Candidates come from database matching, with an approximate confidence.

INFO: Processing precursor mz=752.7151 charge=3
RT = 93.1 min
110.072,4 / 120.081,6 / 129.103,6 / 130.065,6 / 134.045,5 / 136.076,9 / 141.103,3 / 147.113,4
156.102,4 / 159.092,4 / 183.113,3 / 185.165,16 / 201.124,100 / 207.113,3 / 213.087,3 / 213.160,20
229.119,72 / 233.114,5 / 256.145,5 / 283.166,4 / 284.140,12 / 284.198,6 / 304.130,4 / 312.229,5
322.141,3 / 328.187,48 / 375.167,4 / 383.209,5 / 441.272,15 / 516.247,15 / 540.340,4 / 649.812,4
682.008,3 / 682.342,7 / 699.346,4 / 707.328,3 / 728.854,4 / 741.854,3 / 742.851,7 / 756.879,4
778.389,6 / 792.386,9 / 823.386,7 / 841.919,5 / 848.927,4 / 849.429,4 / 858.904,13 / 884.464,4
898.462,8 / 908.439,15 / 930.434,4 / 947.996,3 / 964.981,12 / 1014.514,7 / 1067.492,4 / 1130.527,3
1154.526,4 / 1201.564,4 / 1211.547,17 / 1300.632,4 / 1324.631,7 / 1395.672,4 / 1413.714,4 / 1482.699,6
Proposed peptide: DIVLVAYSALGSHREEPWVD (confidence 99%)
Modified residues: none
Chemical formula: C102H154N26O32
Monoisotopic mass: 2255.1222 Da
Cleavages seen: 15 of 19
Order not shown by the fragments: D1-I2, R14-E16, P17-W18
Annotation:
201.124 a2
229.119 b2
328.187 b3
213.160 internal-IV
1211.547 y10
185.165 internal-IV-CO
516.247 y4
441.272 b4
908.439 y16^2+
858.904 y15^2+
284.140 internal-PW
964.981 y17^2+
136.076 immonium Y
1014.514 y18^2+
1324.631 y11
823.386 y14^2+
284.198 internal-LVA
1482.699 y13
383.209 internal-PWV
256.145 internal-PW-CO
134.045 y1
312.229 internal-VLV
233.114 y2
1154.526 y9
1395.672 y12
304.130 internal-AYS-H2O
540.340 b5
159.092 immonium W
930.434 y7
1067.492 y8
110.072 immonium H
741.854 y13^2+
322.141 internal-AYS

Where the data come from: Source species: Homo sapiens. Sample conditions: material: bladder tissue; method: LC-MS/MS, Q Exactive HF. Fragmentation | HCD.